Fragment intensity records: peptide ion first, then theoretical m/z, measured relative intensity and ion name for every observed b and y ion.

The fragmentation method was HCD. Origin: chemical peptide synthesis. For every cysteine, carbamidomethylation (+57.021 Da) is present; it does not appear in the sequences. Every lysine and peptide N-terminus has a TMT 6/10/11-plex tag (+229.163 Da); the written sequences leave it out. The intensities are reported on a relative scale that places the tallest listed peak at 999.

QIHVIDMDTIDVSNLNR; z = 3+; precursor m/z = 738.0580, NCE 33
175.119 (70) <y1>
289.162 (20) <y2>
304.690 (999) <b3++>
354.224 (460) <b4++>
358.229 (120) <b1>
410.766 (130) <b5++>
468.279 (759) <b6++>
471.313 (290) <b2>
516.289 (20) <y4>
533.799 (50) <b7++>
591.313 (290) <b8++>
603.321 (190) <y5>
608.372 (500) <b3>
641.837 (70) <b9++>
702.389 (330) <y6>
707.440 (160) <b4>
755.892 (50) <b11++>
817.416 (410) <y7>
820.524 (70) <b5>
930.500 (160) <y8>
935.551 (60) <b6>
1031.548 (210) <y9>
1146.575 (140) <y10>
1181.619 (20) <b8>
1277.615 (90) <y11>
1392.642 (150) <y12>
1505.726 (50) <y13>

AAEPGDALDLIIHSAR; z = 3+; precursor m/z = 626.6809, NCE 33
175.119 (90) <y1>
235.627 (170) <y4++>
246.156 (40) <y2>
292.169 (150) <y5++>
301.207 (40) <b1>
333.188 (250) <y3>
348.711 (100) <y6++>
372.244 (100) <b2>
405.253 (120) <y7++>
462.767 (80) <y8++>
470.247 (579) <y4>
501.287 (999) <b3>
519.309 (60) <y9++>
554.827 (30) <y10++>
583.331 (839) <y5>
598.340 (10) <b4>
655.361 (80) <b5>
689.378 (30) <y13++>
696.415 (470) <y6>
770.388 (529) <b6>
809.499 (220) <y7>
841.425 (509) <b7>
924.526 (420) <y8>
954.509 (40) <b8>
1037.610 (80) <y9>
1069.536 (290) <b9>
1108.647 (20) <y10>
1182.620 (80) <b10>
1295.704 (20) <b11>

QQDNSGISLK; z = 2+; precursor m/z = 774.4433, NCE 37
358.229 (709) <b1>
376.276 (979) <y1>
486.287 (280) <b2>
489.360 (340) <y2>
576.392 (739) <y3>
601.314 (999) <b3>
689.476 (90) <y4>
715.357 (280) <b4>
746.497 (250) <y5>
802.389 (200) <b5>
833.529 (260) <y6>
859.411 (440) <b6>
947.572 (549) <y7>
972.495 (340) <b7>
1059.527 (300) <b8>
1062.599 (200) <y8>
1172.611 (220) <b9>
1190.658 (300) <y9>

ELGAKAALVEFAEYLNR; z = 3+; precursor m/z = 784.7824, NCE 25
175.119 (280) <y1>
289.162 (110) <y2>
359.213 (290) <b1>
402.246 (80) <y3>
472.297 (180) <b2>
479.310 (290) <b5++>
514.829 (430) <b6++>
529.318 (50) <b3>
550.347 (809) <b7++>
565.309 (549) <y4>
600.355 (40) <b4>
606.889 (999) <b8++>
656.424 (839) <b9++>
694.352 (150) <y5>
720.945 (829) <b10++>
765.389 (190) <y6>
794.479 (290) <b11++>
829.998 (260) <b12++>
876.996 (60) <y13++>
894.519 (709) <b13++>
912.457 (330) <y7>
941.025 (190) <y15++>
976.051 (180) <b14++>
997.567 (220) <y16++>
1032.593 (120) <b15++>
1041.500 (280) <y8>
1089.614 (130) <b16++>
1140.568 (260) <y9>
1212.772 (20) <b8>
1253.652 (130) <y10>
1324.690 (90) <y11>
1395.727 (60) <y12>

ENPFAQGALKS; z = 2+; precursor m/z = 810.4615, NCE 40
359.213 (899) <b1>
463.308 (390) <y2>
473.256 (999) <b2>
570.308 (250) <b3>
576.392 (250) <y3>
647.429 (130) <y4>
704.450 (420) <y5>
717.377 (350) <b4>
757.940 (50) <b10++>
788.414 (270) <b5>
832.509 (160) <y6>
903.546 (200) <y7>
916.473 (170) <b6>
973.494 (140) <b7>
1044.531 (140) <b8>
1050.615 (70) <y8>
1147.667 (180) <y9>
1157.615 (70) <b9>
1261.710 (40) <y10>

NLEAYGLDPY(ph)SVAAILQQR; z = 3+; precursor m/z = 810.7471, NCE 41
175.119 (360) <y1>
303.178 (70) <y2>
344.213 (460) <b1>
431.236 (210) <y3>
457.297 (380) <b2>
544.320 (360) <y4>
586.340 (959) <b3>
657.377 (999) <b4>
663.334 (120) <y11++>
728.441 (480) <y6>
799.478 (789) <y7>
820.440 (390) <b5>
877.462 (589) <b6>
898.547 (210) <y8>
985.579 (380) <y9>
990.546 (170) <b7>
1105.573 (559) <b8>
1228.609 (190) <y10>
1325.661 (100) <y11>